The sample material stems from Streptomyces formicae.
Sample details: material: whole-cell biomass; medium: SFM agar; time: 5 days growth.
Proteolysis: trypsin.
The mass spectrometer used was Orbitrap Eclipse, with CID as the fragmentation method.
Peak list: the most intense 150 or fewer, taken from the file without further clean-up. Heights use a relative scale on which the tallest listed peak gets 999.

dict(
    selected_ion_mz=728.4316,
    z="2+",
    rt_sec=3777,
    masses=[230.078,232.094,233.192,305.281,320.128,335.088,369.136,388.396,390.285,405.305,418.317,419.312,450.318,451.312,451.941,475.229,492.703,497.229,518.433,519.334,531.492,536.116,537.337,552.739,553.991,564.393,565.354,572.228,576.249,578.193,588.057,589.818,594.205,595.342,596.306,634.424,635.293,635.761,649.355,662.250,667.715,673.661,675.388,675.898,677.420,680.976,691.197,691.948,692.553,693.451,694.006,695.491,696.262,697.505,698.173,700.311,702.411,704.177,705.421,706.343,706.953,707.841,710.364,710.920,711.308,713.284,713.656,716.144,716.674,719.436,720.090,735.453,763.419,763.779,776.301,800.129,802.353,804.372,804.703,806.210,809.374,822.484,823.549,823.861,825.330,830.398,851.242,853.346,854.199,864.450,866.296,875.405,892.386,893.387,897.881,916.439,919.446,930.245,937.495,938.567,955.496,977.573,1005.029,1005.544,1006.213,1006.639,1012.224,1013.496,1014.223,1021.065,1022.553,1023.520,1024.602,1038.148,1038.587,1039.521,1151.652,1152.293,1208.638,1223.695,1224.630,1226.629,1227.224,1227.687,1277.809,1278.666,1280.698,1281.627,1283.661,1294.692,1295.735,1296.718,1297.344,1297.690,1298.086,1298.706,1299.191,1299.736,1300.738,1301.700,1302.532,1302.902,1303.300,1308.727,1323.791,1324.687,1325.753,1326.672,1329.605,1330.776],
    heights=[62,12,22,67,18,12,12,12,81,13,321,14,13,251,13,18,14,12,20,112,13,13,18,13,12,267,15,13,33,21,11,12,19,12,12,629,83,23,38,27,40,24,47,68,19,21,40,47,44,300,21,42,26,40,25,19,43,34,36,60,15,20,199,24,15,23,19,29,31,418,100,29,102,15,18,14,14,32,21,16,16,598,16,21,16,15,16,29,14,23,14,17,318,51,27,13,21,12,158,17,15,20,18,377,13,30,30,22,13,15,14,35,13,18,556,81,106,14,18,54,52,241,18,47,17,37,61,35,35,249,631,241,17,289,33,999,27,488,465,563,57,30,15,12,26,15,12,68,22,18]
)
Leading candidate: (+304.21)-LTDEELK(+304.21) [near certain]
PTMs: a TMTpro tag on the N-terminus and a TMTpro tag on K7; Chemical formula: C52[13C]14H112N10[15N]4O21; Monoisotopic mass: 1454.8478 Da; Precursor mass error: +0.6 ppm; Bonds covered: 6 of 6; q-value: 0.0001
Peak annotations:
  451.31 y1+
  519.33 b2+
  564.39 y2+
  693.45 y3+
  719.44 p-H2O++
  763.42 b4+
  822.48 y4+
  937.50 y5+
  1005.54 b6+
  1038.59 y6+